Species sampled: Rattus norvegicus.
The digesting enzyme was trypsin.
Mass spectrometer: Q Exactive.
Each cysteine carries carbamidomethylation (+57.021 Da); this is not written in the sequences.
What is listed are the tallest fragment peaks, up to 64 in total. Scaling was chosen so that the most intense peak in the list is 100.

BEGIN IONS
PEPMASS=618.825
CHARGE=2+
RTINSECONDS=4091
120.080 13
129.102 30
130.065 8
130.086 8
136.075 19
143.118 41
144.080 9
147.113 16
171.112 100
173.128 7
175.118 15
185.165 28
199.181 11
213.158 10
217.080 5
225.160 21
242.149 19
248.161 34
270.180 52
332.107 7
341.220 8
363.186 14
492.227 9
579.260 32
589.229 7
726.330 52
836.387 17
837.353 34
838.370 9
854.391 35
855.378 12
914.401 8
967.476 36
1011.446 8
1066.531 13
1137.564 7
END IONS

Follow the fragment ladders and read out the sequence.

A neutral mass of 1235.635 Da follows from the precursor at m/z 618.825 with charge 2+.

y series | from C-terminus | start H2O + H+ (19.018):
y1 147.113: +128.095 = K
y2 248.161: +101.048 = T
y3 363.186: +115.025 = D
y4 492.227: +129.041 = E
y5 579.260: +87.033 = S
y6 726.330: +147.070 = F
y7 854.391: +128.061 = Q
y8 967.476: +113.085 = L/I
y9 1066.531: +99.055 = V
y10 1137.564: +71.033 = A
Gap from the last y ion to MH+: 99.08 = V

The b series goes from the N-terminus, and its starting value is a proton (1.007):
b2 171.112: +170.105 = a gap (could be A + V, or G + L/I, in either order)
b3 270.180: +99.068 = V

The match is the peptide VAVIQFSEDTK. Its calculated mass is 1235.640 Da. The ladders do not distinguish L from I.

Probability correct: 99%
Ion assignments:
171.112 → b2
270.180 → b3
726.330 → y6
143.118 → a2
967.476 → y8
854.391 → y7
248.161 → y2
837.353 → y7-NH3
579.260 → y5
129.102 → y1-H2O
185.165 → int. VI-CO
242.149 → int. IQ
836.387 → y7-H2O
147.113 → y1
363.186 → y3
120.080 → immonium F
1066.531 → y9
213.158 → int. VI
492.227 → y4
130.086 → y1-NH3
332.107 → int. SED
1137.564 → y10
217.080 → int. SE